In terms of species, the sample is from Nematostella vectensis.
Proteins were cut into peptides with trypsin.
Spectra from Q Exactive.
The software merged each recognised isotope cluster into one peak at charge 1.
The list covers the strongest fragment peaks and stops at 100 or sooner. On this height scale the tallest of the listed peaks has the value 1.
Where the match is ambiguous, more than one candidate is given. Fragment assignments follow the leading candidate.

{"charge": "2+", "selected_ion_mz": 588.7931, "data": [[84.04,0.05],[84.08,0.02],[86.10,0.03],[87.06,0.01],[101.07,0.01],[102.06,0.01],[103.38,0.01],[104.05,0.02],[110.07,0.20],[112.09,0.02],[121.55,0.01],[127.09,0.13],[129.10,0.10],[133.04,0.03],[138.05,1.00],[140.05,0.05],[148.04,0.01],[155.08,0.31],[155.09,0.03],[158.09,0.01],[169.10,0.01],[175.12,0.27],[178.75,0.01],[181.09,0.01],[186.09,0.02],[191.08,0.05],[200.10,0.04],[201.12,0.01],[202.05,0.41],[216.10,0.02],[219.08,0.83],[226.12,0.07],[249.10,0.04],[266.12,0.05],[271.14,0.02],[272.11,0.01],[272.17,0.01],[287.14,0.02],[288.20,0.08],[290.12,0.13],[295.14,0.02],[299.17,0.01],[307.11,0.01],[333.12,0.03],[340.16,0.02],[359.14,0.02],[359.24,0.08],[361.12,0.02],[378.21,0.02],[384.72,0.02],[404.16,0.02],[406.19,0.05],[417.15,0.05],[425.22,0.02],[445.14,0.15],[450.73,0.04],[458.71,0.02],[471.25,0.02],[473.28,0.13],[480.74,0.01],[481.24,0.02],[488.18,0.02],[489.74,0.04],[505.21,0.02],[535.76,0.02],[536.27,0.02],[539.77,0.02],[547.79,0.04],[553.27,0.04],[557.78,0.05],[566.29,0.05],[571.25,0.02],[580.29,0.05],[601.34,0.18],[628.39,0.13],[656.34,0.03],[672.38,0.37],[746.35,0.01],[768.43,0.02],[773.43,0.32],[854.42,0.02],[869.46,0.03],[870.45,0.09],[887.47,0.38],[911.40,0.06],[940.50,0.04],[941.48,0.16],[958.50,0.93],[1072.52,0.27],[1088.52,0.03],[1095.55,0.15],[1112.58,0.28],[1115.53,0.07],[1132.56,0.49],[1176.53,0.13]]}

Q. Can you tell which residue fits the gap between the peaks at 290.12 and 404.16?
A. The step is 114.04; asparagine (N) has residue mass 114.04 and matches it.

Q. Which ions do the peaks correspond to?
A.
175.12  y1
288.20  y2
359.24  y3
473.28  y4
601.34  y5
672.38  y6
773.43  y7
887.47  y8
958.50  y9
553.27  y10(2+)
219.08  b2
290.12  b3
404.16  b4
505.21  b5
158.09  y1-NH3
378.21  y7-H2O(2+)
869.46  y8-H2O
870.45  y8-NH3
940.50  y9-H2O
941.48  y9-NH3
471.25  y9-NH3(2+)
1088.52  y10-NH3
155.08  b2-CH4SO
226.12  b3-CH4SO
272.11  b3-H2O
340.16  b4-CH4SO
488.18  b5-NH3
191.08  a2
580.29  p-NH3(2+)
186.09  int AN
200.10  int AQ
216.10  int NT
287.14  int ANT
333.12  int M[Oxidation]AN
84.04  imm(Q-NH3)
86.10  imm(L/I)
87.06  imm(N)
101.07  imm(Q)
104.05  imm(M)
112.09  imm(R-NH3)

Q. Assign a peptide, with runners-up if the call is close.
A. AM[Oxidation]ANTAQNALR
Est. probability: 99%

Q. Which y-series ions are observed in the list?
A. y1, y2, y3, y4, y5, y6, y7, y8, y9 and y10.

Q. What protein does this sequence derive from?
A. UMOD/GP2/OIT3-like D8C domain-containing protein (NEMVEDRAFT_v1g239786, A7RPI5), residues 59 to 69 (shared; other genes: 3).

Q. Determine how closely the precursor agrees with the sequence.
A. The calculated value is m/z 588.7931, and the resulting error is 0.0 ppm.

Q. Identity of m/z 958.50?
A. What appears at m/z 958.50 is y9, namely the last 9 residues (ANTAQNALR), charge 1+.